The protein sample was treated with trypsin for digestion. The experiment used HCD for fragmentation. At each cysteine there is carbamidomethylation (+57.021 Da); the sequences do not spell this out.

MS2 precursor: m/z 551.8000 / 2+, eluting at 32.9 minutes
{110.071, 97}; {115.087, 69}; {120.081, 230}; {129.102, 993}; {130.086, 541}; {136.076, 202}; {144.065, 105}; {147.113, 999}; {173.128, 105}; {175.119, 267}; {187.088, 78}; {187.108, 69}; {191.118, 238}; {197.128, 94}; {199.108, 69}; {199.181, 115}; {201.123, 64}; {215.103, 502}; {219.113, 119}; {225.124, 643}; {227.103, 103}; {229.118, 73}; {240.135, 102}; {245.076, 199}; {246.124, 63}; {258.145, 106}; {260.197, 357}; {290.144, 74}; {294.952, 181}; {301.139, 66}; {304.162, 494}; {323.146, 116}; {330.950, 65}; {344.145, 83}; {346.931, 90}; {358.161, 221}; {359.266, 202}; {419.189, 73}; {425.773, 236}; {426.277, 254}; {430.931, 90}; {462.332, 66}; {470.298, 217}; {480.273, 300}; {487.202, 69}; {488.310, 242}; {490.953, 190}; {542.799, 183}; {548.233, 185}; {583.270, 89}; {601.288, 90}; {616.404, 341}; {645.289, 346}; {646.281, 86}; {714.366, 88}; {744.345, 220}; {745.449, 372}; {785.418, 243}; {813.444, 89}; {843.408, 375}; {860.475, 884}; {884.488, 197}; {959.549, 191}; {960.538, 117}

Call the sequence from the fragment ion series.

Precursor neutral mass is 1101.585 Da (m/z 551.8000, charge state 2+).

With water plus a proton (19.018) as the starting point, the y ladder from the C-terminus reads:
y1 147.113: +128.095 = K
y2 260.197: +113.084 = L/I
y3 359.266: +99.069 = V
y4 488.310: +129.044 = E
y5 616.404: +128.094 = K
y6 745.449: +129.045 = E
y7 860.475: +115.026 = D
y8 959.549: +99.074 = V
What remains between the final y ion and the whole peptide (MH+)? 143.04 = T with the terminal +42.01

b series read N-terminus first; origin at a proton (1.007):
b1 144.065: +143.058 = T with the terminal +42.01
b3 358.161: +214.096 = a gap consistent with D + V
b4 487.202: +129.041 = E
b6 744.345: +257.143 = a gap consistent with E + K, or R + T
b7 843.408: +99.063 = V
Last b ion to whole peptide (MH+, less water): 241.17 = a gap consistent with K + L/I

Calculated mass 1101.592 Da; matched peptide [Acetyl]-TVDEKEVLK. The steps do not tell L from I, so the letters chosen there are not shown by the ladders.

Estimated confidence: 90%
What each peak is: 129.102 is y_1-H2O | 130.086 is y_1-NH3 | 144.065 is b_1 | 147.113 is y_1 | 187.108 is int VD-CO | 201.123 is int EV-CO | 215.103 is int VD | 225.124 is b_2-H2O | 229.118 is int EV | 240.135 is int EK-H2O | 245.076 is int DE | 258.145 is int EK | 260.197 is y_2 | 344.145 is int VDE | 358.161 is b_3 | 359.266 is y_3 | 470.298 is y_4-H2O | 480.273 is y_8^2+ | 487.202 is b_4 | 488.310 is y_4 | 542.799 is p-H2O^2+ | 616.404 is y_5 | 744.345 is b_6 | 745.449 is y_6 | 843.408 is b_7 | 860.475 is y_7 | 959.549 is y_8